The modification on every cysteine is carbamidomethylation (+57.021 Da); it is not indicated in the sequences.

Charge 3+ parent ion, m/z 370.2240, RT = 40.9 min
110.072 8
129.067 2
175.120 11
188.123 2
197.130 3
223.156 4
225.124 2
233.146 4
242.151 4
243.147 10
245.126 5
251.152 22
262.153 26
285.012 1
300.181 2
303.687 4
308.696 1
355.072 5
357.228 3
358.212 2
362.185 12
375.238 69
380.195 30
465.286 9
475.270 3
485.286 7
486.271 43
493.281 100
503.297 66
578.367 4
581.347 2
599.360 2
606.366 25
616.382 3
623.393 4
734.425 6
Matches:
1. HLEILQLSR (prob. 99%)
Molecular formula: C49H85N15O14; Error: +9.1 ppm; Share of listed intensity explained: 96%; Cleavages seen: 7 of 8; Protein's organism: Homo sapiens; Observed mass: 1107.650 Da; Residues the ladder does not order: H1-L2
Labelled peaks: 175.120 = y1 +R, 262.153 = y2 +S, 375.238 = y3 +L, 188.123 = y3++, 503.297 = y4 +Q, 616.382 = y5 +L, 308.696 = y5++, 251.152 = b2 +HL, 380.195 = b3 +E, 493.281 = b4 +I, 606.366 = b5 +L, 303.687 = b5++, 734.425 = b6 +Q, 245.126 = y2-NH3, 357.228 = y3-H2O, 358.212 = y3-NH3, 485.286 = y4-H2O, 486.271 = y4-NH3, 243.147 = y4-H2O++, 599.360 = y5-NH3, 300.181 = y5-NH3++, 362.185 = b3-H2O, 475.270 = b4-H2O, 223.156 = a2, 465.286 = a4, 578.367 = a5, 242.151 = internal LQ, 110.072 = immonium H

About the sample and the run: The sample material stems from Homo sapiens. Digest: trypsin. Fragment ions were generated by HCD.